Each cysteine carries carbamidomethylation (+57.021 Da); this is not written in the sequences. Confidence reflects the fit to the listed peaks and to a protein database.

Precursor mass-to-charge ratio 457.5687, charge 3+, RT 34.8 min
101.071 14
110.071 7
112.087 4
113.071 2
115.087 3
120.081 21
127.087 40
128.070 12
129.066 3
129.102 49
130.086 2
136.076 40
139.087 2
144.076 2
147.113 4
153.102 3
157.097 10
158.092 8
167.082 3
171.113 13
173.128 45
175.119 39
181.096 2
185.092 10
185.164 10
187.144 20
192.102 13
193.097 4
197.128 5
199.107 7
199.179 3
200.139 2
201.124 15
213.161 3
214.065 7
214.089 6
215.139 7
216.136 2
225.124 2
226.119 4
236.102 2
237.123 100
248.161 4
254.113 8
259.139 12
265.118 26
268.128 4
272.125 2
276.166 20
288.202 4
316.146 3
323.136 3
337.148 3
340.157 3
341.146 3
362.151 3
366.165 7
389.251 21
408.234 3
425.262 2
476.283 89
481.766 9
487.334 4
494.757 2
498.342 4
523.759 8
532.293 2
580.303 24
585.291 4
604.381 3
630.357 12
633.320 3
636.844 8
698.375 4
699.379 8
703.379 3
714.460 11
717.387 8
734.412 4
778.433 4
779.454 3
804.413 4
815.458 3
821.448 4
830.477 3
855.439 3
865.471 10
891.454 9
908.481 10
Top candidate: TYTPSSSK(carb)SLTR
Certainty: 0.90
Mass error: +0.4 ppm
Matched intensity: 60%
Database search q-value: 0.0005
Protein: Alpha-2-macroglobulin (DPMN_107739, A0A9D4K7I7)
Species: Dreissena polymorpha
Order not fixed by the main ion series: T1-Y2, S7-K8
Annotated peaks: [(237.123, "a_2"), (476.283, "y_4"), (173.128, "int. SL-CO"), (136.076, "immonium Y"), (175.119, "y_1"), (265.118, "b_2"), (389.251, "y_3"), (276.166, "y_2"), (187.144, "int. LT-CO"), (201.124, "int. SL"), (171.113, "int. TP-CO"), (259.139, "y_2-NH3"), (630.357, "y_5-NH3"), (908.481, "y_8"), (185.092, "int. PS"), (157.097, "int. PS-CO"), (891.454, "y_8-NH3"), (717.387, "y_6-NH3"), (158.092, "y_1-NH3"), (254.113, "int. PSS-H2O"), (199.107, "int. TP"), (215.139, "int. LT"), (366.165, "b_3"), (197.128, "int. LT-H2O"), (804.413, "y_7-NH3"), (734.412, "y_6"), (112.087, "immonium R-NH3"), (821.448, "y_7"), (167.082, "int. PS-H2O"), (494.757, "y_9-NH3++"), (272.125, "int. PSS"), (181.096, "int. TP-H2O")]

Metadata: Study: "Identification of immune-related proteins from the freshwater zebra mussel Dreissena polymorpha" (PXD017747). Taxon: Dreissena polymorpha. Proteolysis: trypsin. Instrument | Q Exactive HF.